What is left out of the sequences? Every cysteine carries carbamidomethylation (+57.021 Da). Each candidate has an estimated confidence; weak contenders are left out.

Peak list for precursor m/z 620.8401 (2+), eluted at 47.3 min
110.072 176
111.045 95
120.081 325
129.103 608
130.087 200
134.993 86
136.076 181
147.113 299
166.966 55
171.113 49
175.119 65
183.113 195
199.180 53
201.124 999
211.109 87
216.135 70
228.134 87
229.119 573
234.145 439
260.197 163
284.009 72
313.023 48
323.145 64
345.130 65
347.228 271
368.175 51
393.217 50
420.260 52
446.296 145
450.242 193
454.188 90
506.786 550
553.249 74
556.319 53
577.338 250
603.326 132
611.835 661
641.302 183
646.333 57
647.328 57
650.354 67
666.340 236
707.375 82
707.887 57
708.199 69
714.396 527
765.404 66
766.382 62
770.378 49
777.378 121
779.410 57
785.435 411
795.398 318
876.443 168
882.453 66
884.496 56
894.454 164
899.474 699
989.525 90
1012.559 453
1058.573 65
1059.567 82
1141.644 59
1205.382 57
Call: EVINAHMVLSK
Match confidence: firm, 99%
Formula: C54H93N15O16S | Calculated mass: 1239.6645 Da | Precursor mass error: +0.9 ppm | Share of listed intensity explained: 72% | Bonds covered: 10 of 10 | Source protein: Replication protein A 32 kDa subunit (RPA2, P15927) | Species: Homo sapiens | Precursor neutral mass: 1239.666 Da
Fragment ions: 110.07 is H immonium; 129.10 is y1-H2O; 130.09 is y1-NH3; 147.11 is y1; 201.12 is a2; 211.11 is b2-H2O; 216.14 is y2-H2O; 228.13 is int IN; 229.12 is b2; 234.15 is y2; 323.15 is int NAH; 347.23 is y3; 368.18 is int HMV; 393.22 is y7(2+); 446.30 is y4; 450.24 is y8(2+); 454.19 is int NAHM; 506.79 is y9(2+); 556.32 is y10(2+); 577.34 is y5; 611.84 is p-H2O(2+); 646.33 is b6-H2O; 714.40 is y6; 777.38 is b7-H2O; 785.44 is y7; 876.44 is b8-H2O; 882.45 is y8-NH3; 894.45 is b8; 899.47 is y8; 989.53 is b9-H2O; 1012.56 is y9

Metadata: The sample derives from Homo sapiens. Fragmented by HCD.